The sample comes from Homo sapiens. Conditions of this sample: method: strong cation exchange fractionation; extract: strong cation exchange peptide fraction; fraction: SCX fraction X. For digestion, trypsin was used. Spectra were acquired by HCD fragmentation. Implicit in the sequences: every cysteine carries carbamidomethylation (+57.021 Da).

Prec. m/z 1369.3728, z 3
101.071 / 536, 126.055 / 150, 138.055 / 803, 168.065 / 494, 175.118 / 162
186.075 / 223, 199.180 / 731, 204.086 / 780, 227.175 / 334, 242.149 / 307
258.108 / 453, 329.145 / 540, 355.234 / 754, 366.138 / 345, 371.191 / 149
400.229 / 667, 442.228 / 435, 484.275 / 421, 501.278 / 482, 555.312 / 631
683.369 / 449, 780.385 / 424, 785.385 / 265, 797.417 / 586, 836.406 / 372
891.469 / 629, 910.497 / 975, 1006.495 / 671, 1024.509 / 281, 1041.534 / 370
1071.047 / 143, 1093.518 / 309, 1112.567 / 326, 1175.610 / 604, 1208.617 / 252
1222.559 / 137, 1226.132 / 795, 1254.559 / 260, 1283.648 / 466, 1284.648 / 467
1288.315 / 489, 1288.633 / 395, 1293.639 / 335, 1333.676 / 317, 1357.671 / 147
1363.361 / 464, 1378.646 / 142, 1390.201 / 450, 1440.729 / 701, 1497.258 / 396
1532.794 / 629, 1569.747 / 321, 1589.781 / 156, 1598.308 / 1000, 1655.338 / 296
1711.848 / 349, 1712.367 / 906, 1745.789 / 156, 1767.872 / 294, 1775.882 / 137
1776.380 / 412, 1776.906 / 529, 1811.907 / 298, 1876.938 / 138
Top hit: ILQEAQNLMALTNVDTPLKGGLNTPLHESDFSGVTPQR picked at isotope +1
Match confidence: 0.90
Calculated monoisotopic mass: 4104.0950 Da | Share of listed intensity explained: 71% | Species: Homo sapiens | Precursor neutral mass: 4105.097 Da (M+1 peak)
Labelled peaks: [(175.118, "y1"), (400.229, "y3"), (501.278, "y4"), (891.469, "y8"), (1006.495, "y9"), (1093.518, "y10"), (1222.559, "y11"), (1569.747, "y14"), (785.385, "y14^2+"), (1175.610, "y22^2+"), (1226.132, "y23^2+"), (1283.648, "y24^2+"), (1390.201, "y26^2+"), (1497.258, "y28^2+"), (1532.794, "y29^2+"), (1598.308, "y30^2+"), (1711.848, "y32^2+"), (1775.882, "y33^2+"), (1293.639, "y36^3+"), (227.175, "b2"), (355.234, "b3"), (484.275, "b4"), (555.312, "b5"), (683.369, "b6"), (797.417, "b7"), (910.497, "b8"), (1041.534, "b9"), (1112.567, "b10"), (1440.729, "b13"), (1589.781, "y30-NH3^2+"), (780.385, "b7-NH3"), (1024.509, "b9-NH3"), (1208.617, "b11-NH3"), (199.180, "a2"), (1363.361, "precursor-NH3^3+"), (242.149, "LQ internal"), (258.108, "QE internal"), (329.145, "QEA internal"), (371.191, "LQE internal"), (442.228, "LQEA internal"), (101.071, "imm. Q"), (1776.380, "y33^2+ isotope")]